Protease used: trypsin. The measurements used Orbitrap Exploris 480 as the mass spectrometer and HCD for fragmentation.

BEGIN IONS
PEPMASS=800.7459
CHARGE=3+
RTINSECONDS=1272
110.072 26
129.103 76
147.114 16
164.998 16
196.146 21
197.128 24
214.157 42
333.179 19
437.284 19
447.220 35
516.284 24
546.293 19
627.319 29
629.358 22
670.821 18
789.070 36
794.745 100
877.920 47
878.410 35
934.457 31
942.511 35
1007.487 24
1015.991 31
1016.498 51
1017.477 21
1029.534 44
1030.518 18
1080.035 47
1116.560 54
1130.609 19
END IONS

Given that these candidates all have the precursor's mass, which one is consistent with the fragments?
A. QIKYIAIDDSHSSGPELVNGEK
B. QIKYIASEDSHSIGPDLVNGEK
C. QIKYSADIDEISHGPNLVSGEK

A, QIKYIAIDDSHSSGPELVNGEK.

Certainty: very high
Fragment annotation: 147.11 [y1], 333.18 [y3], 447.22 [y4], 546.29 [y5], 942.51 [y9], 1029.53 [y10], 1116.56 [y11], 627.32 [y12 2+], 670.82 [y13 2+], 877.92 [y17 2+], 934.46 [y18 2+], 1015.99 [y19 2+], 1080.04 [y20 2+], 129.10 [y1-H2O], 1007.49 [y19-NH3 2+], 516.28 [b4-NH3], 629.36 [b5-NH3], 214.16 [a2], 794.75 [precursor-H2O 3+], 110.07 [immonium H], 1016.50 [y19 2+ isotope]